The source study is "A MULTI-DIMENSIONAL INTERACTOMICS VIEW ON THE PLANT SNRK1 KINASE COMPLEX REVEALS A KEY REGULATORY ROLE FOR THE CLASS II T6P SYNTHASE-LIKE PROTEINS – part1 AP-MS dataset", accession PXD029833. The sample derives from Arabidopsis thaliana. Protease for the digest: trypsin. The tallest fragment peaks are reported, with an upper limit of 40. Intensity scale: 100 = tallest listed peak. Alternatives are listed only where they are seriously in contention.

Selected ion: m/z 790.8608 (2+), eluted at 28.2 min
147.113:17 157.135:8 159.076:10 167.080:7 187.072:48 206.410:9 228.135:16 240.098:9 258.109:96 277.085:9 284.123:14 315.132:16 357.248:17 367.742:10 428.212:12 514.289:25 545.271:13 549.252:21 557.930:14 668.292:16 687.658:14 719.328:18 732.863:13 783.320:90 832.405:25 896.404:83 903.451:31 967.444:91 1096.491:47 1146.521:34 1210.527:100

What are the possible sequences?
GEALNEALSM[+15.9949]SDAEK
P(correct): 99%

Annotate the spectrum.
147.113 y1, 549.252 y5, 783.320 y7, 896.404 y8, 967.444 y9, 1096.491 y10, 1210.527 y11, 187.072 b2, 258.109 b3, 832.405 y8-CH4SO, 1146.521 y11-CH4SO, 240.098 b3-H2O, 668.292 b7-NH3, 159.076 a2, 228.135 internal LN, 315.132 internal NEA, 428.212 internal EALN

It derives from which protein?
Probable alpha,alpha-trehalose-phosphate synthase [UDP-forming] 7 (TPS7, Q9LMI0), residues 497 to 511.

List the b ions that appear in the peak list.
b2 and b3.

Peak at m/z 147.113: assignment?
The peak at m/z 147.113 is the ion y1, which here means the last residue (K), charge 1+.

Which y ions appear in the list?
y1, y5, y7, y8, y9, y10 and y11.